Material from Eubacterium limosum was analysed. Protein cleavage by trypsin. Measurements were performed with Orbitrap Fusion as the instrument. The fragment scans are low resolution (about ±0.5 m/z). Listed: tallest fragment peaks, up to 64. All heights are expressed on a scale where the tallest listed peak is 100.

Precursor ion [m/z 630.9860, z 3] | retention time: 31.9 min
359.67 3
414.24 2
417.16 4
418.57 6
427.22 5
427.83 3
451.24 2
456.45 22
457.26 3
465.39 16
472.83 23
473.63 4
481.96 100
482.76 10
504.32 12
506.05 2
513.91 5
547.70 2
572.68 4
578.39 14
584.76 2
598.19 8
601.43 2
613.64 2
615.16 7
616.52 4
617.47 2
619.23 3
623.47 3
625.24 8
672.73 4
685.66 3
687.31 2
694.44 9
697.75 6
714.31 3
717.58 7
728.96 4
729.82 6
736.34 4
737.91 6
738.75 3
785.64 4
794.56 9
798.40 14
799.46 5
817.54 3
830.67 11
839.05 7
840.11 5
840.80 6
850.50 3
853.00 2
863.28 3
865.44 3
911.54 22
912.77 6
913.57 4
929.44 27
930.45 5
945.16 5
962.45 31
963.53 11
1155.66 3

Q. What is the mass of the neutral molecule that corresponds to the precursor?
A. Applying (m/z − 1.00728) × 3 yields 1889.936 Da.

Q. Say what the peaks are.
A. 417.16 y3 +IER, 504.32 y4 +S, 736.34 y6 +TM, 865.44 y7 +E, 962.45 y8 +P, 481.96 y8++, 598.19 y10++ +TM, 798.40 b7, 929.44 b8 +M, 465.39 b8++, 513.91 b9++ +P, 1155.66 b10 +E, 578.39 b10++, 694.44 b12++ +TM, 737.91 b13++ +S, 794.56 b14++ +I, 472.83 y8-H2O++, 911.54 b8-H2O, 456.45 b8-H2O++, 625.24 precursor-H2O+++, 799.46 b7 M+1, 930.45 b8 M+1, 963.53 y8 M+1

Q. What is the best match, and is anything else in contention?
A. GYHLILTMPETMSIER
Conf.: almost certain, 99%